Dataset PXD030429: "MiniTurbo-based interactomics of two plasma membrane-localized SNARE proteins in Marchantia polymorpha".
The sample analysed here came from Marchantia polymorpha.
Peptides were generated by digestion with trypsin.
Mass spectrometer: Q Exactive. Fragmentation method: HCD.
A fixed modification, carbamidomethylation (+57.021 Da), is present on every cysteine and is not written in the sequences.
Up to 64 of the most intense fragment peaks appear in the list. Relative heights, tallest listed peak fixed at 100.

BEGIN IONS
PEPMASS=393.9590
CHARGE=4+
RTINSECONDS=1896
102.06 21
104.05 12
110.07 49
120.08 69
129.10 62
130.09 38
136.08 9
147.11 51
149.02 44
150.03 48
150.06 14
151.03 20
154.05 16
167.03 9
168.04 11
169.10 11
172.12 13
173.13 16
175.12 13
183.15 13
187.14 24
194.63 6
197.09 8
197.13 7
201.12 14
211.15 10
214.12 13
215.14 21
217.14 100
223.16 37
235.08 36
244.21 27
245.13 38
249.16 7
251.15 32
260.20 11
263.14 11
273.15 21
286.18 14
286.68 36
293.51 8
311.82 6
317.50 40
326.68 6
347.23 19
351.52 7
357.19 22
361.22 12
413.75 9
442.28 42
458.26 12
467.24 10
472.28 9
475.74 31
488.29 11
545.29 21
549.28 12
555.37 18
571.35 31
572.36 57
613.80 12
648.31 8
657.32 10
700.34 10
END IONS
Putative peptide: HIKGDRQDFESLK, 99%
Chemical formula: C68H109N21O22
Monoisotopic mass: 1571.8056 Da
Share of listed intensity explained: 37%
Source protein: NAD-dependent epimerase/dehydratase domain-containing protein (AXG93_3822s1230, A0A176WJZ0)
Neutral mass: 1571.807 Da
Peaks accounted for: imm. E (102.06); imm. H (110.07); imm. F (120.08); y1-H2O (129.10); y1-NH3 (130.09); y1 (147.11); a2 (223.16); b2 (251.15); y2 (260.20); b8³⁺ (317.50); y3 (347.23); y4-H2O (458.26); b8-NH3²⁺ (467.24); b8²⁺ (475.74); b9²⁺ (549.28); b10²⁺ (613.80); b11-H2O²⁺ (648.31); b11²⁺ (657.32)